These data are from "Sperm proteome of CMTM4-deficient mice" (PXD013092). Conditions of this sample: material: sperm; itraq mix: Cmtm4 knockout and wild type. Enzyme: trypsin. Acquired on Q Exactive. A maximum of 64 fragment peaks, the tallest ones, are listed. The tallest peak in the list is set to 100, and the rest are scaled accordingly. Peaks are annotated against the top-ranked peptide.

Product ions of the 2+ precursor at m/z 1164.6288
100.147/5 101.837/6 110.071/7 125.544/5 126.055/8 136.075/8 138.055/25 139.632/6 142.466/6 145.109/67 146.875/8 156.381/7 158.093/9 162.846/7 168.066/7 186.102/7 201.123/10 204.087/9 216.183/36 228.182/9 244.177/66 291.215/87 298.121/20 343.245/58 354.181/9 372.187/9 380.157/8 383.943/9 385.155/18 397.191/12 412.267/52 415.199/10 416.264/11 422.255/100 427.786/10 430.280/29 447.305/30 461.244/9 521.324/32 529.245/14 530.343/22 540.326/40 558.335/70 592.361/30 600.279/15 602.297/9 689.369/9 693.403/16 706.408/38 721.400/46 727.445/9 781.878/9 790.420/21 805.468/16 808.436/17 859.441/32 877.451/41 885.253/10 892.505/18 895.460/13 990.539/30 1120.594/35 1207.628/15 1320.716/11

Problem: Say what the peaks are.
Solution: 291.215 y1 +K(+144.10), 422.255 y2 +M, 521.324 y3 +V, 592.361 y4 +A, 706.408 y5 +N, 805.468 y6 +V, 892.505 y7 +S, 1120.594 y9 +PM, 1207.628 y10 +S, 1320.716 y11 +L, 244.177 b1 +(+144.10)-V, 343.245 b2 +V, 430.280 b3 +S, 558.335 b4 +Q, 721.400 b5 +Y, 808.436 b6 +S, 895.460 b7 +S, 689.369 y5-NH3, 412.267 b3-H2O, 540.326 b4-H2O, 790.420 b6-H2O, 877.451 b7-H2O, 990.539 b8-H2O, 216.183 a1, 530.343 a4, 693.403 a5, 201.123 int(SL), 372.187 int(SVNA), 415.199 int(PMSV), 529.245 int(PMSVN), 600.279 int(PMSVNA), 136.075 imm. Y, 145.109 whole tag

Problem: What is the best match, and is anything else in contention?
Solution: (+144.10)-VVSQYSSLLSPMSVNAVMK(+144.10)
Match confidence: almost certain

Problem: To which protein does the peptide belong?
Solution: T-complex protein 1 subunit delta (Cct4, P80315), residues 175 to 193.

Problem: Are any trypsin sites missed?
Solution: Missed cleavages: none.

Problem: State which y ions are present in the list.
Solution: y1, y2, y3, y4, y5, y6, y7, y9, y10 and y11.

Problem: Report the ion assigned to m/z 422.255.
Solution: m/z: 422.255 | Ion: y2 | Description: the last 2 residues (MK), charge 1+